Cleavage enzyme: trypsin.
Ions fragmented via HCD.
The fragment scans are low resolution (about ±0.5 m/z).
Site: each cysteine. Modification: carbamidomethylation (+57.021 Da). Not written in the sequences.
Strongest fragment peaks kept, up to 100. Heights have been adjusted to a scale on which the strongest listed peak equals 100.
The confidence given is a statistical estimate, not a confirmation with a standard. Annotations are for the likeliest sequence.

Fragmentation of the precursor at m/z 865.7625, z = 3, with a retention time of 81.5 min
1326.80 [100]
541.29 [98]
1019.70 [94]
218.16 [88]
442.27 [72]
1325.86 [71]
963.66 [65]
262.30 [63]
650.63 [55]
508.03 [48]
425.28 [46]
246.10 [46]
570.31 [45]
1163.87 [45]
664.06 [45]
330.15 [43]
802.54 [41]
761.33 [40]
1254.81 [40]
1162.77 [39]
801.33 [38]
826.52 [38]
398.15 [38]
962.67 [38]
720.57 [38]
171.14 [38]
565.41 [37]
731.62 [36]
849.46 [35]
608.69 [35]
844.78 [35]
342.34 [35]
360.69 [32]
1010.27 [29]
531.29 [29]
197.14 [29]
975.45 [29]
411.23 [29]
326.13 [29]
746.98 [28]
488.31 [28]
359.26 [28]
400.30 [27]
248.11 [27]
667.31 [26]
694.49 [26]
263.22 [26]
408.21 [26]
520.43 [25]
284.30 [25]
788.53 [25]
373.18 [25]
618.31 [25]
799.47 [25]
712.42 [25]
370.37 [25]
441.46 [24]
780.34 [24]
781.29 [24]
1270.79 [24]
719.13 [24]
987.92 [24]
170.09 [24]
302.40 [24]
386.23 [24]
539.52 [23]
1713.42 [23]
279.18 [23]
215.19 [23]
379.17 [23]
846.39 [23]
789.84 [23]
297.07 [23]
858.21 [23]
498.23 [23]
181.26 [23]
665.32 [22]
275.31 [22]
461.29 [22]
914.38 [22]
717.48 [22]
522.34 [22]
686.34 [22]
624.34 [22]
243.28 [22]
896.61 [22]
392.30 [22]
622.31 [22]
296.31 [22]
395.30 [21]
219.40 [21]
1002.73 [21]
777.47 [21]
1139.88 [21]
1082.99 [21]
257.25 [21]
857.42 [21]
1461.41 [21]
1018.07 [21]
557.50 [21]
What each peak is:
- a2, 218.16
- b2, 246.10
- y2, 262.30
- b3, 359.26
- y5, 565.41
- y12(2+), 664.06
- y6, 694.49
- y13(2+), 720.57
- y15(2+), 799.47
- y9, 963.66
- y19-H2O(2+), 1010.27
- y12, 1326.80
Suggested sequence: NMITVPVENGTIPHEIVGEN(deam)STSR [0.50]; else anything else [0.50]